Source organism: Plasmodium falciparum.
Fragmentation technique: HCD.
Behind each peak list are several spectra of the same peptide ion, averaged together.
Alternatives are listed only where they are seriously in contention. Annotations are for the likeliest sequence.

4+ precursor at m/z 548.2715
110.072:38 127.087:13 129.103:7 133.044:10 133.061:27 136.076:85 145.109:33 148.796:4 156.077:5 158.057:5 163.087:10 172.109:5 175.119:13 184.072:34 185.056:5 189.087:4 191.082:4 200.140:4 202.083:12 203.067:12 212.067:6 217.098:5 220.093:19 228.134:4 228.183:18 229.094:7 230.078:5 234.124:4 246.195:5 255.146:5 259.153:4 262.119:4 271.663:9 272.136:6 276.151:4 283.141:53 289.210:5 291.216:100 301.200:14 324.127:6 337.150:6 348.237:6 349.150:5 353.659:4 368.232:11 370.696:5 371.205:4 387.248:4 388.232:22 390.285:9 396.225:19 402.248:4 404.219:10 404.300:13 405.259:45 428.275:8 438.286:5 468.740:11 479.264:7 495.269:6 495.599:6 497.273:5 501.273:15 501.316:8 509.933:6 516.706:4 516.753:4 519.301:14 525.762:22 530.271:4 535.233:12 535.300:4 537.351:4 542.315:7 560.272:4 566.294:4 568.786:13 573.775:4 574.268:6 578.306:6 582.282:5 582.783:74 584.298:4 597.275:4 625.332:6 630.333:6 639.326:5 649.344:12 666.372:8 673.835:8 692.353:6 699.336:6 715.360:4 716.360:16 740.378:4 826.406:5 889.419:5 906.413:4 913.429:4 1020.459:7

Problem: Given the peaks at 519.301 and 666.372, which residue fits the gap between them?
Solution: It works out to 147.071, which fits phenylalanine (F) (residue mass 147.068).

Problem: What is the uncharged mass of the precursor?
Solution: Take the m/z, subtract 1.00728, multiply what remains by 4, and you get 2189.057 Da.

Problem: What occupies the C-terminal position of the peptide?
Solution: Lysine [K].

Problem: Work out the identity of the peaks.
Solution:
- 291.216: y(1)
- 405.259: y(2)
- 519.301: y(3)
- 666.372: y(4)
- 826.406: y(5)
- 913.429: y(6)
- 276.151: b(1)
- 535.233: b(4)
- 404.219: b(5)++
- 468.740: b(6)++
- 525.762: b(7)++
- 582.783: b(8)++
- 639.326: b(9)++
- 387.248: y(2)-H2O
- 388.232: y(2)-NH3
- 649.344: y(4)-NH3
- 516.753: b(7)-H2O++
- 573.775: b(8)-H2O++
- 574.268: b(8)-NH3++
- 673.835: b(10)-H2O++
- 630.333: internal K(itraq4)ENN
- 133.044: imm. C(cam)
- 145.109: tag ion

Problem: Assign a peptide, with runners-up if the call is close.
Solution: (itraq4)-MSGDK(itraq4)ENNISC(cam)FNNK(itraq4)
Confidence: high
Also possible: none

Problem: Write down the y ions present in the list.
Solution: y1, y2, y3, y4, y5 and y6.